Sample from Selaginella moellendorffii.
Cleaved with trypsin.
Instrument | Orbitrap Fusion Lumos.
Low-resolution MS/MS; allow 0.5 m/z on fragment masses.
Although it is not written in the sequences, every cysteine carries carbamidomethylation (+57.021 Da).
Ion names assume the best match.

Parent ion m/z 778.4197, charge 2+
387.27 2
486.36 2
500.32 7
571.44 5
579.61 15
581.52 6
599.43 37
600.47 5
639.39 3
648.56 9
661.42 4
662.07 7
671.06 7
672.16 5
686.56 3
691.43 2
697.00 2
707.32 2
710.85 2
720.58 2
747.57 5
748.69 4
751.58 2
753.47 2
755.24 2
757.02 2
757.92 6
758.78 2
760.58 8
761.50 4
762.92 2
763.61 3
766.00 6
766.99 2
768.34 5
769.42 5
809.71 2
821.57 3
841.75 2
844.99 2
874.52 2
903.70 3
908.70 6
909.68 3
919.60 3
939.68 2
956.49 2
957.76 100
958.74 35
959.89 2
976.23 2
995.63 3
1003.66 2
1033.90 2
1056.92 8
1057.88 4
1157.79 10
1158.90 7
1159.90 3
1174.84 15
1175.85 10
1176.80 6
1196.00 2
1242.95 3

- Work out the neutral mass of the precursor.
  Mass (neutral) 1554.825 Da, computed as (m/z − 1.00728) × 2.

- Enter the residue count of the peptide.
  Number of residues: 15.

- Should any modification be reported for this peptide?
  No, there is none to report.

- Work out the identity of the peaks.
  500.32	b5
571.44	a6
581.52	b6-H2O
599.43	b6
600.47	b6 iso1
648.56	y6
747.57	y7
809.71	b8
908.70	b9
909.68	b9 iso1
939.68	y9-H2O
957.76	y9
958.74	y9 iso1
995.63	b10
1196.00	b12
1242.95	y12

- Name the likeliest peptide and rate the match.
  AIEDAVPIVSISGER (confidence 0.99)

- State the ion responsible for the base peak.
  The peak at m/z 957.76 comes from y9, that is, the last 9 residues (PIVSISGER), charge 1+.

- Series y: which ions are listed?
  y6, y7, y9 and y12.

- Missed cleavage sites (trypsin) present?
  No missed sites.